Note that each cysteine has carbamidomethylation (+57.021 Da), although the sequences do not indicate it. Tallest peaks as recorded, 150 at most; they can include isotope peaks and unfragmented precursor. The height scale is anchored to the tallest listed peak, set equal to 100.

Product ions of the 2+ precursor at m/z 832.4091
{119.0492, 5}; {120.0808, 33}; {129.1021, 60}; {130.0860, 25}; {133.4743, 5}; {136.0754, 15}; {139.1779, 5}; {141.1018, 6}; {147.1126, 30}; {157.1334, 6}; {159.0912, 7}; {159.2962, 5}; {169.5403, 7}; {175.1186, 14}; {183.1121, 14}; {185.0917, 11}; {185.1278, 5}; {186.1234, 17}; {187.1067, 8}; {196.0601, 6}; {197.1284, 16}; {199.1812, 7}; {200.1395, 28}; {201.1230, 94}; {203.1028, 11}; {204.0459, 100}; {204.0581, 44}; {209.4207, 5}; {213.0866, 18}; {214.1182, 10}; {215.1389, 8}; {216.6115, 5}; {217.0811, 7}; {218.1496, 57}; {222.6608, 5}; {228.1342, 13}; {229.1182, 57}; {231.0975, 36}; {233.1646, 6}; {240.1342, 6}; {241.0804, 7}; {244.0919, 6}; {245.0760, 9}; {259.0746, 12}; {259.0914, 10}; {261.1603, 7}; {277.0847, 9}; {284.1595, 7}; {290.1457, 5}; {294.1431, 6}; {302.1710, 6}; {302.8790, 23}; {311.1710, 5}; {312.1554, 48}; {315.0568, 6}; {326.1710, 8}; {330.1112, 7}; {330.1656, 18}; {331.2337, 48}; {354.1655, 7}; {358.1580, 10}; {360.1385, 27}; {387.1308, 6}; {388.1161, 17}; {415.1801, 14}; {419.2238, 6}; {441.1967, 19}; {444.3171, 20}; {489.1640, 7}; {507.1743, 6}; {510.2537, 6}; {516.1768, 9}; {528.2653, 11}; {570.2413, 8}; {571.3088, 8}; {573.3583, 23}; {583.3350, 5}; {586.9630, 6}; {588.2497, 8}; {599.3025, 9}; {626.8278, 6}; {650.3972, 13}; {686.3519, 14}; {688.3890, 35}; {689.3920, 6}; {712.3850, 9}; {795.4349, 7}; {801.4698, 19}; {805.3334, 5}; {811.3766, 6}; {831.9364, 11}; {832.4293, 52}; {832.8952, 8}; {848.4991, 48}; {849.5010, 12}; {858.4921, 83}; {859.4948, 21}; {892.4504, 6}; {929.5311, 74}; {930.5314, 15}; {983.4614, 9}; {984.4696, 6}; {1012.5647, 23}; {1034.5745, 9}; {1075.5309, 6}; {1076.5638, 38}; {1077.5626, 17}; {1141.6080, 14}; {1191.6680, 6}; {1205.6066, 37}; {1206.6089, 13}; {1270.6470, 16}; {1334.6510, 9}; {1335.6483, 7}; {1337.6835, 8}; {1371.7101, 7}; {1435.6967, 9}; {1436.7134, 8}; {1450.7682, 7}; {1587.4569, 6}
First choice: N(deam)LTEEM(ox)AGLDEIIAK
P(correct): 98%
Monoisotopic mass: 1662.8022 Da
Precursor mass error: +0.9 ppm
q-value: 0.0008
Source protein: Myosin-6 (Myh6, Q02566)
Position in protein: 979-993
Neutral mass: 1662.804 Da
Order not shown by the fragments: N1-L2
Peak annotations:
129.10  y1-H2O
130.09  y1-NH3
147.11  y1
157.13  internal IA-CO
185.13  internal IA
197.13  internal LT-H2O
200.14  y2-H2O
201.12  a2
203.10  internal TE-CO
213.09  internal TE-H2O
215.14  internal LT
217.08  internal DE-CO
218.15  y2
229.12  b2
231.10  internal TE
241.08  internal EE-H2O
245.08  internal DE
259.07  internal EM(ox)-H2O
259.09  internal EE
277.08  internal EM(ox)
302.17  a3
312.16  b3-H2O
330.17  b3
331.23  y3
358.16  internal LDE
360.14  internal TEE
415.18  internal GLDE
441.20  b4-H2O
444.32  y4
507.17  internal TEEM(ox)
570.24  b5-H2O
573.36  y5
588.25  b5
688.39  y6
689.39  y6 13C
801.47  y7
858.49  y8
859.49  y8 13C
929.53  y9
930.53  y9 13C
1012.56  y10-CH4SO
1076.56  y10
1077.56  y10 13C
1141.61  y11-CH4SO
1205.61  y11
1206.61  y11 13C
1270.65  y12-CH4SO
1334.65  y12
1335.65  y12 13C
1435.70  y13

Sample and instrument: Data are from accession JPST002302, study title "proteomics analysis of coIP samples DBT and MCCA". Species of origin: Mus musculus. Experimental condition: treatment: IgG control pull-down. Digestion enzyme: trypsin. For these measurements the instrument was Q Exactive and fragmentation was done by HCD.